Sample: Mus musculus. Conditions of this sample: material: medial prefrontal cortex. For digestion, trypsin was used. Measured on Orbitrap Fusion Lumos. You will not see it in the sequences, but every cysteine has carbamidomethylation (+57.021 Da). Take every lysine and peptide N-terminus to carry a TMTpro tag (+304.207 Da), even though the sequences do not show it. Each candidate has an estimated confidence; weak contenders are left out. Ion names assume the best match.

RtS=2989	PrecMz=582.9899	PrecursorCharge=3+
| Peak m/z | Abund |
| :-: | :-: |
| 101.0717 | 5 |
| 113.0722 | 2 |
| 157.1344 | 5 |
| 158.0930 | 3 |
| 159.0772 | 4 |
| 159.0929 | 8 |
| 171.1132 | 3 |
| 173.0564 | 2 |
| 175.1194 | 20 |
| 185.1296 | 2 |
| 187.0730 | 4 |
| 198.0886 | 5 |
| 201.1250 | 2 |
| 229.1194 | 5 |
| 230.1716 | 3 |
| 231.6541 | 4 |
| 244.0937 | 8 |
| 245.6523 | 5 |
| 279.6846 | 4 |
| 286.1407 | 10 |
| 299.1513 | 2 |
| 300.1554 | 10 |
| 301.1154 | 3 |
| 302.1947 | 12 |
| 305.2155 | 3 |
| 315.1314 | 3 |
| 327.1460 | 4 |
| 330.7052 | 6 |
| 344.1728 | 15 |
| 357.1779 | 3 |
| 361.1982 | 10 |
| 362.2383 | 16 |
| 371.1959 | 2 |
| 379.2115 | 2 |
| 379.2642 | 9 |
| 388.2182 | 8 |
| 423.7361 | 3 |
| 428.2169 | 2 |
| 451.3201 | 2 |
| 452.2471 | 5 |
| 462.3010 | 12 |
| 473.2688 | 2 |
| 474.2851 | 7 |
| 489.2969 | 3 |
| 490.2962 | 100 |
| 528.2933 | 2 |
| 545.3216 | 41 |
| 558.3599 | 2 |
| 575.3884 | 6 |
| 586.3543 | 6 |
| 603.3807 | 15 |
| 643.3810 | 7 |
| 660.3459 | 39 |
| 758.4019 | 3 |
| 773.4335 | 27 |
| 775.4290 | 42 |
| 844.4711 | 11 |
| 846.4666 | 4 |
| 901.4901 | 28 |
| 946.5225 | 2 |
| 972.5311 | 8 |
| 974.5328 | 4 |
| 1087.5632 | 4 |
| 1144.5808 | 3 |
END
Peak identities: 101.0717 Imm-Q | 157.1344 int. AL-CO | 158.0930 y(1)-NH3 | 159.0772 int. DA-CO | 159.0929 Imm-W | 171.1132 int. LG | 173.0564 int. GD | 175.1194 y(1) | 185.1296 int. AL | 187.0730 int. DA | 201.1250 int. LD-CO | 229.1194 int. LD | 244.0937 int. GDA | 286.1407 int. LGD | 300.1554 int. ALD | 301.1154 int. GDAG | 305.2155 tag ion | 315.1314 int. DAGA | 344.1728 y(2)-NH3 | 357.1779 int. LGDA | 361.1982 y(2) | 362.2383 b(1) | 371.1959 int. ALDA | 462.3010 a(2) | 473.2688 b(2)-NH3 | 474.2851 y(3) | 490.2962 b(2) | 528.2933 y(4)-NH3 | 545.3216 y(4) | 575.3884 a(3) | 586.3543 b(3)-NH3 | 603.3807 b(3) | 643.3810 b(4)-NH3 | 660.3459 y(5) | 758.4019 b(5)-NH3 | 773.4335 y(6) | 775.4290 b(5) | 844.4711 y(7) | 846.4666 b(6) | 901.4901 y(8) | 972.5311 y(9) | 974.5328 b(8) | 1087.5632 y(10) | 1144.5808 y(11)
Leading candidate: GQLGDAGALDAIWR (99%)
Theoretical neutral mass: 1745.9385 Da | Precursor error: +5.3 ppm | Explained intensity: 86% | Cleavages seen: 13 of 13 | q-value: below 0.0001 | Source protein: Tyrosine-protein phosphatase non-receptor type 23 (Ptpn23, Q6PB44) | Measured neutral mass: 1745.948 Da